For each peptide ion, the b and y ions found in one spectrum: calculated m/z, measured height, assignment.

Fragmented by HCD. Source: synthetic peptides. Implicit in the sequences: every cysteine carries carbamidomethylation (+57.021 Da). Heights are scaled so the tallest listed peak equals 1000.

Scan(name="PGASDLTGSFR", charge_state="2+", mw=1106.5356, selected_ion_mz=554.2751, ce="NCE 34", masses=[1010.490,953.469,882.432,795.400,680.373,567.289,466.241,428.178,409.219,322.187,313.151,284.148,226.119,175.119,155.081], heights=[1000,300,383,246,408,291,177,168,33,118,91,34,354,235,490], assignment=["y10","y9","y8","y7","y6","y5","y4","b5","y3","y2","b4","y5²⁺","b3","y1","b2"])

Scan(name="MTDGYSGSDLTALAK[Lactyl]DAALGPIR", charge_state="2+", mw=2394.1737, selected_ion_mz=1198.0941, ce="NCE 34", masses=[1827.981,1740.949,1683.928,1596.896,1481.869,1368.785,1267.737,1199.489,1196.700,1083.616,1012.579,812.462,697.436,626.398,568.207,555.361,442.277,405.144,385.256,288.203,233.095,175.119], heights=[351,331,128,197,274,753,646,95,601,1000,426,371,811,163,97,239,552,154,136,133,58,462], assignment=["y18","y17","y16","y15","y14","y13","y12","b12","y11","y10","y9","y8","y7","y6","b5","y5","y4","b4","y3","y2","b2","y1"])

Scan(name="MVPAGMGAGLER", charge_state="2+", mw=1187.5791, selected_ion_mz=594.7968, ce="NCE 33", masses=[958.477,861.425,790.388,733.366,602.326,545.304,479.742,474.267,328.169,304.162,231.116,175.119], heights=[835,702,1000,131,508,62,752,107,22,28,101,253], assignment=["y10","y9","y8","y7","y6","y5","y10²⁺","y4","b3","y2","b2","y1"])

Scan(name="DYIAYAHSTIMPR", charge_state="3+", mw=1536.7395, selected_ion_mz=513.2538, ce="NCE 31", masses=[1146.572,1135.542,1075.535,912.472,841.435,704.376,682.321,630.332,617.344,573.790,538.271,516.296,461.209,456.740,421.221,403.212,392.182,279.098,272.172,175.119], heights=[19,15,61,204,302,814,73,483,340,819,246,240,17,452,595,195,59,690,1000,365], assignment=["y10","b10","y9","y8","y7","y6","b12²⁺","y11²⁺","y5","y10²⁺","y9²⁺","y4","b8²⁺","y8²⁺","y7²⁺","y3","b3","b2","y2","y1"])

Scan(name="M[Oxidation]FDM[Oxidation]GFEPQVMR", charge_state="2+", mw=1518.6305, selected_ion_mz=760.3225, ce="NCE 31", masses=[1225.534,1110.507,963.472,906.450,890.306,759.382,630.339,614.195,557.173,533.286,482.239,410.138,405.228,380.195,306.159,295.111,175.119], heights=[20,77,458,221,56,294,881,55,25,24,51,330,121,20,213,239,1000], assignment=["y10","y9","y8","y7","b7","y6","y5","b5","b4","y4","y8²⁺","b3","y3","y6²⁺","y2","b2","y1"])

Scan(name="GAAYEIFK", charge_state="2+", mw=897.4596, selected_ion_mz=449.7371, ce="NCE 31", masses=[770.408,752.361,699.371,605.293,536.308,492.209,421.226,407.265,385.708,350.189,294.181,200.103,147.113,129.066], heights=[949,7,857,120,455,10,29,253,12,85,665,240,523,1000], assignment=["y6","b7","y5","b6","y4","b5","y7²⁺","y3","y6²⁺","y5²⁺","y2","b3","y1","b2"])